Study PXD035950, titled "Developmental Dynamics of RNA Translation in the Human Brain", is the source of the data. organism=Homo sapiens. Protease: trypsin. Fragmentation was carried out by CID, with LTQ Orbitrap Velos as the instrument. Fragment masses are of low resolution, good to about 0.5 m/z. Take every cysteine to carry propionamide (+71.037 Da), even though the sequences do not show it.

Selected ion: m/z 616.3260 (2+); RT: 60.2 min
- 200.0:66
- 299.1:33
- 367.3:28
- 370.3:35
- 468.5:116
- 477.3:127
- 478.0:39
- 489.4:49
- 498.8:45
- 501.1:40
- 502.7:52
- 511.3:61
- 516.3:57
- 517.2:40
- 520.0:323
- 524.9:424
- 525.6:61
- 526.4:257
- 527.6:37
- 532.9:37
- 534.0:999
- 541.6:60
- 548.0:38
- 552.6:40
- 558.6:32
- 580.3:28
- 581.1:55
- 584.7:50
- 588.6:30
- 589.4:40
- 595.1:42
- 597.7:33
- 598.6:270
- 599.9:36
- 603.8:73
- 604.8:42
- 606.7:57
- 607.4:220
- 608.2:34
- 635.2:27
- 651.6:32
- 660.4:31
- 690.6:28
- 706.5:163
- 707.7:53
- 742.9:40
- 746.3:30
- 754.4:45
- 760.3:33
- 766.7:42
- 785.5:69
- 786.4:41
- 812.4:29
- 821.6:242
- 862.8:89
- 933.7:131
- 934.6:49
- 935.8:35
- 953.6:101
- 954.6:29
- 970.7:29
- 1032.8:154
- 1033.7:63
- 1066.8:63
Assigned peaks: 534.0 -> b11^2+, 524.9 -> b11-18^2+, 526.4 -> b5, 607.4 -> parent-18^2+, 706.5 -> y7, 1032.8 -> y10, 933.7 -> y9, 477.3 -> y4-18 or b10^2+, 468.5 -> b10-18^2+, 953.6 -> b10, 862.8 -> y8, 1066.8 -> b11, 1033.7 -> y10 isotope, 707.7 -> y7 isotope, 934.6 -> y9 isotope, 552.6 -> y5, 527.6 -> b5 isotope, 370.3 -> b4, 954.6 -> b10 isotope
Putative peptide: AQVARPGGDTIF (0.99)
Elemental formula: C54H86N16O17
Theoretical neutral mass: 1230.6357 Da
Intensity explained: 55%
Taxon: Homo sapiens
Precursor neutral mass: 1230.637 Da
Cleavage: one end was not made by the enzyme